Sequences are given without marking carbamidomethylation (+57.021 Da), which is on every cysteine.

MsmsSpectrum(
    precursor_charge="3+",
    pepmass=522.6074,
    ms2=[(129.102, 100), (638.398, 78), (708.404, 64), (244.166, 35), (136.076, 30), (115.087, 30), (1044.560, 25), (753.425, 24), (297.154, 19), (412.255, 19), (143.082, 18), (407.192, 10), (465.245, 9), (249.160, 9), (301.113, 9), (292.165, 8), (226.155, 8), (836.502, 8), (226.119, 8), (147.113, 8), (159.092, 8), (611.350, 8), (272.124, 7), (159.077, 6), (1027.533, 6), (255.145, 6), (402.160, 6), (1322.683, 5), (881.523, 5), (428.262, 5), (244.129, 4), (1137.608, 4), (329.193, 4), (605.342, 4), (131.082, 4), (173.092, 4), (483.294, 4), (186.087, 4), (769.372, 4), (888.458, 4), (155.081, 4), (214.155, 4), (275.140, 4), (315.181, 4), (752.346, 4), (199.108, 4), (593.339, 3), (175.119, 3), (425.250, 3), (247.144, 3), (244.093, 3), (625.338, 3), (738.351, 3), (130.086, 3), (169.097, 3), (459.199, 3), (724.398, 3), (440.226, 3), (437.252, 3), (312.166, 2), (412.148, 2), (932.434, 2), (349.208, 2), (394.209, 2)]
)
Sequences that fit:
1. AATGQDWKPGAAPAPK (0.99)
PTMs: none
Calculated mass: 1564.7998 Da
Explained intensity: 55%
Observed mass: 1564.800 Da
Order not shown by the fragments: G4-Q5, D6-W7, G10-A11, P13-A14
Assignments:
a2: 115.09
y1-18: 129.10
y1-17: 130.09
b2: 143.08
y1: 147.11
immonium W: 159.09
b3-18: 226.12
y2-18: 226.16
b3: 244.13
y2: 244.17
internal PGAA: 297.15
internal GQD: 301.11
internal PGAAP: 394.21
internal TGQD: 402.16
y4: 412.26
internal PGAAPA: 465.25
y5: 483.29
y7: 611.35
y8: 708.40
y9: 836.50
y11: 1137.61
y13: 1322.68

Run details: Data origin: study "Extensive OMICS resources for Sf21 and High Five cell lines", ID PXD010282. Organisms in this study: Spodoptera frugiperda and Trichoplusia ni. Sample details: strain: Sf21; material: cells; extract: tryptic peptides, high pH reversed-phase prefractionated; method: MaxQuant Andromeda peak list, HCD FTMS. The proteins underwent trypsin digestion. Note that fragments of known charge are reported as if singly charged.